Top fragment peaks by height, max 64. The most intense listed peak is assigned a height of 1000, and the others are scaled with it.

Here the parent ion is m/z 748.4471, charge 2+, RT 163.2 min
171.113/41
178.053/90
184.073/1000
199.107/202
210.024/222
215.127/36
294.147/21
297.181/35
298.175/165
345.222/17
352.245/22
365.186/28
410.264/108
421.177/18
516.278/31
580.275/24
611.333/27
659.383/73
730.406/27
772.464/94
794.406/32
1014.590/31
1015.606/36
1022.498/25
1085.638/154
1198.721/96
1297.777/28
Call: [Delta:H(2)C(2)]-TAVLAELLNSLGLR [medium, 80%]
Matched peaks:
345.222  y3
659.383  y6
772.464  y7
1014.590  y9
1085.638  y10
1198.721  y11
1297.777  y12
199.107  b2
298.175  b3
611.333  b6
171.113  a2

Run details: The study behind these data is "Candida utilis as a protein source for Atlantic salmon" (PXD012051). Organism(s): Salmo salar. Digestion protease: trypsin. Recorded on Q Exactive.